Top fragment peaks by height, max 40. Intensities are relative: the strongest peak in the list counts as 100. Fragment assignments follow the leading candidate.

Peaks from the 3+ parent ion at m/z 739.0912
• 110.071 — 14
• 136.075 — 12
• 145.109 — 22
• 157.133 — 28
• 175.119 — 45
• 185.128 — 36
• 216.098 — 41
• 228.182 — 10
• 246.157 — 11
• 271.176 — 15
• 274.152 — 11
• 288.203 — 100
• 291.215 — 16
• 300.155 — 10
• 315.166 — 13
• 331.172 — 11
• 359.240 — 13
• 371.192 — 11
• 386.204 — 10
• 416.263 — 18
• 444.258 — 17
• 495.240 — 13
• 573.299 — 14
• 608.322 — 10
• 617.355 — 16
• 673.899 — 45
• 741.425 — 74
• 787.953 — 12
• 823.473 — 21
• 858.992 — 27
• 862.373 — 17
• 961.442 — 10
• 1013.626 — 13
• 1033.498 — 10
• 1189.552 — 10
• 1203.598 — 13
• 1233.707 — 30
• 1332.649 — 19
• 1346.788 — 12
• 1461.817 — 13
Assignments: immonium Y = 136.08; cleaved tag = 145.11; a2 = 157.13; y1 = 175.12; b2 = 185.13; internal SQ = 216.10; y2-NH3 = 271.18; y2 = 288.20; internal ALD = 300.16; internal SQV = 315.17; y3 = 359.24; internal AALD = 371.19; internal ASQV = 386.20; y10++ = 617.36; y11++ = 673.90; y7 = 741.43; y13++ = 787.95; y14++ = 823.47; y15++ = 858.99; y8 = 1013.63; y10 = 1233.71; y11 = 1346.79; y12 = 1461.82
Possible peptides:
* IASQVAALDLGYK(itraq4)PGVEAIR, confident, 99%
Modified residues: an iTRAQ 4-plex tag on K13
Formula: C97[13C]3H167N26[15N]O29
Intensity explained: 73%
Cleavages seen: 12 of 19
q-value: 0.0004
Source protein: NADH-ubiquinone oxidoreductase 75 kDa subunit, mitochondrial (Ndufs1, Q91VD9)
Species: Mus musculus
Measured neutral mass: 2214.252 Da
Residues whose order the peaks leave open: I1-A2, S3-V5, G11-Y12, P14-E17

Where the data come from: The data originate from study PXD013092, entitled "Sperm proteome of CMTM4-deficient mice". Source species: Mus musculus. Recorded for this sample: material: sperm; itraq mix: Cmtm4 knockout and wild type. Proteins were cut into peptides with trypsin. Instrument: Q Exactive.